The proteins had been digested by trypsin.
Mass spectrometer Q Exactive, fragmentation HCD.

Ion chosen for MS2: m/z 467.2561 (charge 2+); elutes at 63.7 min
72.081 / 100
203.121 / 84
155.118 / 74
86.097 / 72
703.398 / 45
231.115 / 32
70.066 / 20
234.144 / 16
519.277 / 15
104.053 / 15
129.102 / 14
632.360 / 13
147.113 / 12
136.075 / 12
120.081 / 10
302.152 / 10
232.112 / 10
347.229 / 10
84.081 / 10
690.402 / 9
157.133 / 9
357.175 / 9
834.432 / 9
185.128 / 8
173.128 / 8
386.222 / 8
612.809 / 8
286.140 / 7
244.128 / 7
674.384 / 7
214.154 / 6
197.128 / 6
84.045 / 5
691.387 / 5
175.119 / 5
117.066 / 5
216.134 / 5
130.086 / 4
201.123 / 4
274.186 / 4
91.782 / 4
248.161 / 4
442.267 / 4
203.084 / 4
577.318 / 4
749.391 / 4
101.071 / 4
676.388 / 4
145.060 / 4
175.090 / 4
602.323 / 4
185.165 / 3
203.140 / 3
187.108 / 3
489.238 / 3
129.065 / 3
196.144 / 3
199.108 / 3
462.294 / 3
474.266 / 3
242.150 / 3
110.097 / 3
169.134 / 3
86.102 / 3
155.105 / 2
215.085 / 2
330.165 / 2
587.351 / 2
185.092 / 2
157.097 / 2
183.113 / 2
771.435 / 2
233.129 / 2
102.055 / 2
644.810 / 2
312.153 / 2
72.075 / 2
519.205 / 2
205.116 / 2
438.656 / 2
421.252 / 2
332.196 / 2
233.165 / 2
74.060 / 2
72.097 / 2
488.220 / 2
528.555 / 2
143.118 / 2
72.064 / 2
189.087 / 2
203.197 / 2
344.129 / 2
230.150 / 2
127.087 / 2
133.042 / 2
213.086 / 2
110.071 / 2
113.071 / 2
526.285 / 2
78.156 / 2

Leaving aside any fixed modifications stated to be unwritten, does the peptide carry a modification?
No, none to report.

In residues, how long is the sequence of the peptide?
The peptide is 9 residues long.

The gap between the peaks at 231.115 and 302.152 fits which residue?
Gap: 71.037 | Match: alanine (A) | Residue mass: 71.037

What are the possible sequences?
VMALGDLSK
Certainty: 99%

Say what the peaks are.
m/z 147.113: y_1
m/z 234.144: y_2
m/z 347.229: y_3
m/z 519.277: y_5
m/z 632.360: y_6
m/z 703.398: y_7
m/z 834.432: y_8
m/z 231.115: b_2
m/z 302.152: b_3
m/z 129.102: y_1-H2O
m/z 130.086: y_1-NH3
m/z 216.134: y_2-H2O
m/z 203.121: a_2
m/z 157.133: internal-AL-CO
m/z 173.128: internal-LS-CO
m/z 175.090: internal-MA-CO
m/z 183.113: internal-LS-H2O
m/z 185.128: internal-AL
m/z 201.123: internal-LS
m/z 203.084: internal-MA
m/z 242.150: internal-ALG
m/z 286.140: internal-LGD
m/z 357.175: internal-ALGD
m/z 72.081: V immonium
m/z 84.081: K-NH3 immonium
m/z 86.097: L/I immonium
m/z 104.053: M immonium

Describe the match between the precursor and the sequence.
The expected m/z is 467.2573, making the error -2.6 ppm.